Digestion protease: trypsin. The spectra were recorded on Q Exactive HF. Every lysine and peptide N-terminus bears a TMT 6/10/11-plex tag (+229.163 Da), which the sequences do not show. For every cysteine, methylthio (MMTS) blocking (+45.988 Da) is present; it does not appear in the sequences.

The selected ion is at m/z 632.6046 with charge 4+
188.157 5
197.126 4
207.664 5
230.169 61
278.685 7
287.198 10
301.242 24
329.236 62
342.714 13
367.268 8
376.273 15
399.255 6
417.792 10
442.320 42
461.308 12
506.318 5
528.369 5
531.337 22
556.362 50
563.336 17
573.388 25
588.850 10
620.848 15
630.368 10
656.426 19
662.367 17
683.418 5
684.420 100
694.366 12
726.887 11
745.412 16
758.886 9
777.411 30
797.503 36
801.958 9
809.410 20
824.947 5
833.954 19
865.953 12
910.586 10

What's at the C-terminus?
Lysine [K].

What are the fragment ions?
whole tag = 230.169, a1 = 301.242, b1 = 329.236, y2²⁺ = 367.268, y1 = 376.273, y3²⁺ = 417.792, b2 = 442.320, y4²⁺ = 461.308, a3 = 528.369, y6-CH4SO²⁺ = 531.337, b3 = 556.362, y6²⁺ = 563.336, y7-CH4SO²⁺ = 588.850, y7²⁺ = 620.848, a4 = 656.426, y8-CH4SO²⁺ = 662.367, b4 = 684.420, y8²⁺ = 694.366, y9-CH4SO²⁺ = 726.887, y9²⁺ = 758.886, y10-CH4SO²⁺ = 777.411, b5 = 797.503, y10²⁺ = 809.410, y11-CH4SO²⁺ = 833.954, y11²⁺ = 865.953, b6 = 910.586

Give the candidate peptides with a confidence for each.
- VINQILTEM[+15.9949]DGM[+15.9949]STKK (99%)

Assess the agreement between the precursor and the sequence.
Taking 632.6074 as the calculated m/z, the error equals -4.5 ppm.

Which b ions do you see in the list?
b1, b2, b3, b4, b5 and b6.